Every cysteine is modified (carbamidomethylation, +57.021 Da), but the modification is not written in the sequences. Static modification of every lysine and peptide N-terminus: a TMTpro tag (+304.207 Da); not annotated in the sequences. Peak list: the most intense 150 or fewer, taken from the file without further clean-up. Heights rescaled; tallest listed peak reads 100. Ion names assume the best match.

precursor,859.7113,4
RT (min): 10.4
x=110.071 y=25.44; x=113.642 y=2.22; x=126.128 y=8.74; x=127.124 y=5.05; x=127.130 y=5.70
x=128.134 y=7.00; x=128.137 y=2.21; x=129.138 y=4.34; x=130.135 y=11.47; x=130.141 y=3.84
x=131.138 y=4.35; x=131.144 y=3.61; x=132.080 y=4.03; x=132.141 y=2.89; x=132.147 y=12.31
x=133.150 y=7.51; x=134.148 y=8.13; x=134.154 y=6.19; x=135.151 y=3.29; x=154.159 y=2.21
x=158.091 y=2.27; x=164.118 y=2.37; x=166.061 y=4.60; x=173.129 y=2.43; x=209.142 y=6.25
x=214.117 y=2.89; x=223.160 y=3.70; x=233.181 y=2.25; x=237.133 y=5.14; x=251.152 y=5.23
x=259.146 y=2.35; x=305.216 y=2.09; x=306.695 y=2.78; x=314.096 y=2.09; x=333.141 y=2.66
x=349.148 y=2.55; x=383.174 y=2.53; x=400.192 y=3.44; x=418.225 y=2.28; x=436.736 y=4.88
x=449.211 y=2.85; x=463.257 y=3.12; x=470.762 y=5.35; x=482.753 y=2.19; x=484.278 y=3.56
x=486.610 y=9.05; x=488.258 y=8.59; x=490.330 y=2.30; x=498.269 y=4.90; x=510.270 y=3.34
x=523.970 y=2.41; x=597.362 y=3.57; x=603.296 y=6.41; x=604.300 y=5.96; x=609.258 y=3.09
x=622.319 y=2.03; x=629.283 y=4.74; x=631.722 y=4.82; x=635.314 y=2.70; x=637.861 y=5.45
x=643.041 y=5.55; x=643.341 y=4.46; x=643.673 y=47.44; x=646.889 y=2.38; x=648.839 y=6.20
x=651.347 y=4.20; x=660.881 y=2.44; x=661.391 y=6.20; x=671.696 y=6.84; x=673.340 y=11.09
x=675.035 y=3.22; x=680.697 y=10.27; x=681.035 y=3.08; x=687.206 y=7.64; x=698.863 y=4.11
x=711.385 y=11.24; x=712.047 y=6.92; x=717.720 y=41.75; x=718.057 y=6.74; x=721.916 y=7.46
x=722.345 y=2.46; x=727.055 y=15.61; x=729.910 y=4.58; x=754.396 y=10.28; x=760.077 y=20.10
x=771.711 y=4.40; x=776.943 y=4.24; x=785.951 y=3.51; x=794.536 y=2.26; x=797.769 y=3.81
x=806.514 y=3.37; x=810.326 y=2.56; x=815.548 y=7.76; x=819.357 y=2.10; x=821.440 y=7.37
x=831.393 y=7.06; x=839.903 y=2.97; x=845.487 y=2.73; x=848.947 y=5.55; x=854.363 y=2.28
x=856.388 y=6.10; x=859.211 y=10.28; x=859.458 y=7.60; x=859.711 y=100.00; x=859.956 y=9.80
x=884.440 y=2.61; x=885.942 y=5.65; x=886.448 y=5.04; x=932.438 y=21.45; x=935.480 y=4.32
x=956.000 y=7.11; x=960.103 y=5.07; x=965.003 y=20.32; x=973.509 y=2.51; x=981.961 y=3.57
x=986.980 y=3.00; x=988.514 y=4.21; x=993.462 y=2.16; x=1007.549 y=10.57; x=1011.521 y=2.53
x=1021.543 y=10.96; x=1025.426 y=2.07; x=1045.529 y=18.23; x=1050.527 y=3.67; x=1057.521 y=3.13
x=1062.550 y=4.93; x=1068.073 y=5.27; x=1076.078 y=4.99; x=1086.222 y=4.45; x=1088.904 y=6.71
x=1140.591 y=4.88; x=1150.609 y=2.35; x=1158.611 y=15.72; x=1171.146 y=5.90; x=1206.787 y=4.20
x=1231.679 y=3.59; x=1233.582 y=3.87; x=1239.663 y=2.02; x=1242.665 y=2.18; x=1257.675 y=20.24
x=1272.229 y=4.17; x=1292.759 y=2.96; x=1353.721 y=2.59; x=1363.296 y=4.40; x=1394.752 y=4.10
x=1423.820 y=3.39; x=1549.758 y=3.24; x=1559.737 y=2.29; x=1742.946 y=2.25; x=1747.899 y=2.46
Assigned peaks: 859.711 [precursor++++], 643.673 [b11+++], 110.071 [H immonium], 932.438 [y8], 965.003 [b11++], 1257.675 [y11], 760.077 [b14+++], 1045.529 [y9], 1158.611 [y10], 727.055 [b13+++], 132.147 [reporter ion], 130.135 [reporter ion], 1021.543 [b12++], 859.956 [precursor++++ isotope], 486.610 [b7+++], 126.128 [reporter ion], 488.258 [y4], 134.148 [reporter ion], 133.150 [reporter ion], 956.000 [b11-H2O++], 831.393 [y7], 128.134 [reporter ion], 134.154 [reporter ion], 127.130 [reporter ion], 251.152 [HL internal], 237.133 [HV internal], 127.124 [reporter ion], 1140.591 [y10-H2O], 131.138 [reporter ion], 129.138 [reporter ion], 776.943 [b8-H2O++], 1394.752 [y12], 130.141 [reporter ion], 797.769 [b15+++], 131.144 [reporter ion], 785.951 [b8++], 400.192 [y3-NH3], 135.151 [reporter ion], 132.141 [reporter ion], 660.881 [b6++], 158.091 [y1-NH3], 794.536 [b2], 128.137 [reporter ion], 305.216 [intact tag], 1239.663 [y11-H2O]
Candidate sequences: {"GKPNWEHLNEDLHVLITVEDAQNR": 0.99}
Intensity explained: 50%; Bonds covered: 12 of 23; Protein's organism: Homo sapiens; Residues the ladder does not order: G1-K2, P3-E6, N9-D11, V18-D20, A21-R24

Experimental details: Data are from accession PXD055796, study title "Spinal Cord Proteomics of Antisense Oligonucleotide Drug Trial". The specimen is from Homo sapiens. Post-mortem spinal cord tissue from C9orf72 ALS patients treated with the antisense oligonucleotide BIIB078, untreated C9orf72 ALS cases and controls was profiled by global proteomics to assess target engagement and proteome changes. Samples were TMT-multiplexed in two batches, each fractionated offline by high-pH reversed-phase chromatography. Sample details: run type: fraction series; material: spinal cord tissue; extract: high-pH reversed-phase peptide fraction; fraction: 87. The proteins underwent trypsin digestion. The peptide ions were fragmented by HCD; the mass spectrometer was Orbitrap Astral.